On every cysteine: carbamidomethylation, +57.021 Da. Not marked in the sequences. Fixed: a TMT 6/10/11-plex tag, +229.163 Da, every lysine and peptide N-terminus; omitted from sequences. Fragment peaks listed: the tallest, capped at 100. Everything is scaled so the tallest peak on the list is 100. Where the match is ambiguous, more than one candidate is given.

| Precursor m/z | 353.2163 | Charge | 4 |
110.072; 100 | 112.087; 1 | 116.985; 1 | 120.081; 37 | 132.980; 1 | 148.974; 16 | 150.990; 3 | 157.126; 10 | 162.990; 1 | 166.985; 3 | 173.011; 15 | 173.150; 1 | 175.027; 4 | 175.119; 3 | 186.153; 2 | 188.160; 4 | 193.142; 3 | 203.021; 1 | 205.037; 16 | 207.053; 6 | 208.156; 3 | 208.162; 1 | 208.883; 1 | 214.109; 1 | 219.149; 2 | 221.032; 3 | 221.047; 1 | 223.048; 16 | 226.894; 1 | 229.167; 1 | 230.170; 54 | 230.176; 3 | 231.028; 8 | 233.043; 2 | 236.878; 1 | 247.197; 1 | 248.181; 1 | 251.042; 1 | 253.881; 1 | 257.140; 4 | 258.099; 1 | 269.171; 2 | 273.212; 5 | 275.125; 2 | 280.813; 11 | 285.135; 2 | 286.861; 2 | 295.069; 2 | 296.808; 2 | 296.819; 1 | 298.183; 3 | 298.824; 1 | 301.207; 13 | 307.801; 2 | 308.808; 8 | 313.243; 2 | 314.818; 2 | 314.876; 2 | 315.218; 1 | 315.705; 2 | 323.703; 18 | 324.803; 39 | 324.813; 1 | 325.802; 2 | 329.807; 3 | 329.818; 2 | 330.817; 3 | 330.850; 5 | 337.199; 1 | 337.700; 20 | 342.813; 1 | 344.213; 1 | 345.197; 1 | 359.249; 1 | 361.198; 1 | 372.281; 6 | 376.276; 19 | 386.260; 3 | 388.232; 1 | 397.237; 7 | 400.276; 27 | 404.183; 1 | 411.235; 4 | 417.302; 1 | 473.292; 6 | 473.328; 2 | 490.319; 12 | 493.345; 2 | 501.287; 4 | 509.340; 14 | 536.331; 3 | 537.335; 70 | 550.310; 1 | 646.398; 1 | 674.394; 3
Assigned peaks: y_1+ +K 376.276 | y_2+ +N 490.319 | b_1+ +A 301.207 | b_2+ +V 400.276 | b_3+ +H 537.335 | b_3++ 269.171 | b_4+ +H 674.394 | b_4++ 337.700 | b_5++ +F 411.235 | y_1-NH3+ 359.249 | y_2-NH3+ 473.292 | a_1+ 273.212 | a_2+ 372.281 | a_3+ 509.340 | a_4+ 646.398 | internal HF-CO 257.140 | internal HH 275.125 | internal HF 285.135 | imm. H 110.072 | imm. F 120.081 | whole tag 230.170
Ranking:
1. AVHHFVNK, high
Modifications: only the fixed ones; Elemental formula: C60[13C]8H106N16[15N]2O14; Monoisotopic mass: 1408.8345 Da; Precursor error: +1.1 ppm; Matched intensity: 58%; Backbone bonds with an ion: 7 of 7; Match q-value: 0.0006; Species: Homo sapiens; Neutral mass: 1408.836 Da; Residues the ladder does not order: none

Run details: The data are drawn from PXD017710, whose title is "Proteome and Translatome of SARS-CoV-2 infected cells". The sample was taken from Homo sapiens. Sample details: run type: fraction series; material: cells; fraction: 7. Digestion of the proteins employed trypsin. Precursors were fragmented using HCD; instrument: Q Exactive HF.